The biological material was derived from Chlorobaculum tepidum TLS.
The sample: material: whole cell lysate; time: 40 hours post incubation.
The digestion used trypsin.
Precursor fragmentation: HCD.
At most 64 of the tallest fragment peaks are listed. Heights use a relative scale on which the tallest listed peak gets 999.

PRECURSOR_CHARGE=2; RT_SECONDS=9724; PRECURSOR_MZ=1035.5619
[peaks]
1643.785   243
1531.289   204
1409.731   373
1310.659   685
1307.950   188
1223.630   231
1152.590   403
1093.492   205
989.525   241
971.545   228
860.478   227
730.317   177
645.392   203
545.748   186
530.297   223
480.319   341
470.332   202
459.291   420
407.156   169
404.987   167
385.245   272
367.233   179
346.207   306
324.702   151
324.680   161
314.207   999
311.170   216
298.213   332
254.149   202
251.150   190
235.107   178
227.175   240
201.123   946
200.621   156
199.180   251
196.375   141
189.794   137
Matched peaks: y3 +AQK (346.207) | y4 +L (459.291) | y6 +SV (645.392) | y8 +NT (860.478) | y9 +E (989.525) | y10 +Y (1152.590) | y11 +A (1223.630) | y12 +S (1310.659) | y13 +V (1409.731) | b2 +SI (201.123) | b3 +L (314.207) | b5-H2O (480.319) | int IL-CO (199.180) | int IL (227.175) | int AY (235.107) | int LIA (298.213) | int YEN (407.156)
Suggested sequence: SILIAYVSAYENTSVLAQK
Confidence: high, 95%
Molecular formula: C94H152N22O30
Bonds covered: 11 of 18
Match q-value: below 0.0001
Taxon: Chlorobaculum tepidum
Neutral mass: 2069.109 Da
Residues the ladder does not order: S1-I2, I4-Y6, N12-T13, S14-V15, A17-K19